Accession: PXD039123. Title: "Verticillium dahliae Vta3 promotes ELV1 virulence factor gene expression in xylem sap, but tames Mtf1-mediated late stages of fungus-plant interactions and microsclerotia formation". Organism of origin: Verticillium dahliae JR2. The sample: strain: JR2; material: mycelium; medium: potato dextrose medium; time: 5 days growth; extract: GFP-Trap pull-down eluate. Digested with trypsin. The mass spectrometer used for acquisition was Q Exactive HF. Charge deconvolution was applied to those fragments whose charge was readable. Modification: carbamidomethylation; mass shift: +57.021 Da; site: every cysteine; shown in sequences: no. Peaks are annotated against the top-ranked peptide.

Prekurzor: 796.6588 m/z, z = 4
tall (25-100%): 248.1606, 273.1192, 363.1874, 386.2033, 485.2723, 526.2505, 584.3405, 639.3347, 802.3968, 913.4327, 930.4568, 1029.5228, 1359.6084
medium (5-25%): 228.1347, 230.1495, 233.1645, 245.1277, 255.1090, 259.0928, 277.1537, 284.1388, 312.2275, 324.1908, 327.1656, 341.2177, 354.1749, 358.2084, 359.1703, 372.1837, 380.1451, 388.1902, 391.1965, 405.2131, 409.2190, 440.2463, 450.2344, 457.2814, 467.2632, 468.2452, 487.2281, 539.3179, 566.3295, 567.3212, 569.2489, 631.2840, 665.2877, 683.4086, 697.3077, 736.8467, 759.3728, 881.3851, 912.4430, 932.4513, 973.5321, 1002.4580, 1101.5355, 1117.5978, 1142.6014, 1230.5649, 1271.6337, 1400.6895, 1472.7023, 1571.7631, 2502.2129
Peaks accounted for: internal VQ 228.1347; y2-H2O 230.1495; a3 245.1277; y2 248.1606; b3-H2O 255.1090; internal EE 259.0928; b3 273.1192; internal YI 277.1537; internal LVV 312.2275; internal QLV 341.2177; a4 358.2084; internal PFN 359.1703; y3 363.1874; internal YDT 380.1451; b4 386.2033; internal VQY 391.1965; internal QYI 405.2131; b5-H2O 467.2632; b5-NH3 468.2452; b5 485.2723; internal PFNQ 487.2281; y4 526.2505; b6-H2O 566.3295; b6 584.3405; internal PFNQGS 631.2840; y5 639.3347; b7 683.4086; y6 802.3968; y7-H2O 912.4430; y7-NH3 913.4327; y7 930.4568; y8 1029.5228; y9 1142.6014; y11 1400.6895
Likeliest peptide: GSQLVVVPFNQGSKQDVEELVQYIYDTK
Confidence: 99%
Monoisotopic mass: 3182.6136 Da | Explained intensity: 75% | Backbone bonds with an ion: 14 of 27 | Observed mass: 3182.606 Da | Stretches of unproven order: G1-Q3, P8-V17, T27-K28